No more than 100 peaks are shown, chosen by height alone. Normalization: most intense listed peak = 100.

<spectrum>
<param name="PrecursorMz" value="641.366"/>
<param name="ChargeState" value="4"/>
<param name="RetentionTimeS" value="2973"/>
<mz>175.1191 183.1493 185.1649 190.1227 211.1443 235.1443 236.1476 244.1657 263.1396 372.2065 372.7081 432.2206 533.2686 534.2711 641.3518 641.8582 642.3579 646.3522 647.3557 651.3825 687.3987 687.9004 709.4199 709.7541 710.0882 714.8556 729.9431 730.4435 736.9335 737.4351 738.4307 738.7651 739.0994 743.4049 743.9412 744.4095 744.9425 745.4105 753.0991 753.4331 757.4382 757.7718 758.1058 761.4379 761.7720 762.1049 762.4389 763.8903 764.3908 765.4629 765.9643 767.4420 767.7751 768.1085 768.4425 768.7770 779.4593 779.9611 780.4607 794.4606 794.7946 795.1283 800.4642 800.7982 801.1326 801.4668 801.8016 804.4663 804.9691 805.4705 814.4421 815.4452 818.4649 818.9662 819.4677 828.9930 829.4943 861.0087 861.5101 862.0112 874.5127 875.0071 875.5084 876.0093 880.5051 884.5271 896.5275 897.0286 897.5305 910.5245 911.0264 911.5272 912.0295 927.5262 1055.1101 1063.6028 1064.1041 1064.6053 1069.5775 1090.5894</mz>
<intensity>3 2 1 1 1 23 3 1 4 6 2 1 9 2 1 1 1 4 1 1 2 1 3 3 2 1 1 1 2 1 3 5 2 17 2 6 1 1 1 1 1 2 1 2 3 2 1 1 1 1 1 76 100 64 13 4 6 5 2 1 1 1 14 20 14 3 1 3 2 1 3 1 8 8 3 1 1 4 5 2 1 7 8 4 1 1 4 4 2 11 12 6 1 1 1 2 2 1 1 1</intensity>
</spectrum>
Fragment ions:
- 175.1191: y1+ +R
- 432.2206: y3+ +QE
- 533.2686: y4+ +T
- 646.3522: y5+ +I
- 743.4049: y6+ +P
- 372.2065: y6++
- 814.4421: y7+ +A
- 927.5262: y8+ +I
- 1090.5894: y9+ +Y
- 880.5051: y15++
- 709.4199: y18+++ +PLR
- 738.4307: y19+++ +S
- 767.4420: y20+++ +S
- 800.4642: y21+++ +V
- 263.1396: b2+ +YV
- 736.9335: b13++
- 818.4649: b14++ +Y
- 875.0071: b15++ +I
- 910.5245: b16++ +A
- 1055.1101: y18-NH3++
- 235.1443: a2+
- 183.1493: internal PL-CO
- 211.1443: internal PL
- 236.1476: a2+ 13C
- 372.7081: y6++ 13C
- 534.2711: y4+ 13C
- 647.3557: y5+ 13C
- 709.7541: y18+++ 13C
- 710.0882: y18+++ 13C2
- 737.4351: b13++ 13C
- 738.7651: y19+++ 13C
- 739.0994: y19+++ 13C2
- 744.4095: y6+ 13C
- 745.4105: y6+ 13C2
- 767.7751: y20+++ 13C
- 768.1085: y20+++ 13C2
- 768.4425: y20+++ 13C3
- 800.7982: y21+++ 13C
- 801.1326: y21+++ 13C2
- 801.4668: y21+++ 13C3
- 815.4452: y7+ 13C
- 818.9662: b14++ 13C
- 819.4677: b14++ 13C2
- 875.5084: b15++ 13C
- 876.0093: b15++ 13C2
- 911.0264: b16++ 13C
- 911.5272: b16++ 13C2
- 912.0295: b16++ 13C3
Peptide call: YVSSPLRLSTRVLYIAPITQER (confidence 99%)
PTMs: none
Chemical formula: C116H192N32O33
Calculated mass: 2561.4330 Da
Bonds covered: 13 of 21
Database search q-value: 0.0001
From protein: Tripeptidyl-peptidase 2 (TppII, Q9V6K1)
Location: 1051-1072
Organism: Drosophila melanogaster
Observed mass: 2561.435 Da

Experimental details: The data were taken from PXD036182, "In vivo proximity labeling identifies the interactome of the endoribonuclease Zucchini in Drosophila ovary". Organism(s): Drosophila melanogaster. Sample details: material: ovary; genotype: transgenic Zucchini-TurboID; treatment: bait: Zucchini-TurboID; extract: streptavidin-enriched biotinylated peptides. Enzyme: trypsin. Fragmentation was carried out by HCD, with Orbitrap Eclipse as the instrument.